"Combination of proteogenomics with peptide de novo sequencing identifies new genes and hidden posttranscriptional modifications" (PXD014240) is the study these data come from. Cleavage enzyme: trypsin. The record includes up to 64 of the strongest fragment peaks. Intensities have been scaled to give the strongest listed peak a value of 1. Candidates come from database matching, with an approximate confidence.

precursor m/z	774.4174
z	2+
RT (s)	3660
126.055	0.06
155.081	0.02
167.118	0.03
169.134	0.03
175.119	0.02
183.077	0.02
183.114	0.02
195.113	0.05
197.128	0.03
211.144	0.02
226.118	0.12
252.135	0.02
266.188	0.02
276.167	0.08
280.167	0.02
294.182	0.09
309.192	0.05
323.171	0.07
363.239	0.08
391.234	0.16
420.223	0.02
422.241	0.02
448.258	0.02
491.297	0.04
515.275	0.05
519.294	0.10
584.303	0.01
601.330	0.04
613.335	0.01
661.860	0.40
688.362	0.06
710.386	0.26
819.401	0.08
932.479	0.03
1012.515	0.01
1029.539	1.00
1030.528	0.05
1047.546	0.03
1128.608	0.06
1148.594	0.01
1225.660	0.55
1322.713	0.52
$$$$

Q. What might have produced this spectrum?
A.
1) AGPPPVPLMSPVETR 99%

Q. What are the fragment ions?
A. 155.081 -> int GP; 167.118 -> int PP-CO; 169.134 -> int PV-CO; 175.119 -> y1; 195.113 -> int PP; 197.128 -> int PV; 211.144 -> int PL; 226.118 -> b3; 252.135 -> int GPP; 276.167 -> y2; 294.182 -> int PPV; 323.171 -> b4; 391.234 -> int PPPV; 420.223 -> b5; 491.297 -> a6; 515.275 -> y9++; 519.294 -> b6; 584.303 -> y5-NH3; 601.330 -> y5; 613.335 -> y11++; 661.860 -> y12++; 688.362 -> y6; 710.386 -> y13++; 819.401 -> y7; 932.479 -> y8; 1012.515 -> y9-NH3; 1029.539 -> y9; 1128.608 -> y10; 1225.660 -> y11; 1322.713 -> y12

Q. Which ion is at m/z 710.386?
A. What appears at m/z 710.386 is y13++, namely the last 13 residues (PPPVPLMSPVETR), charge 2+.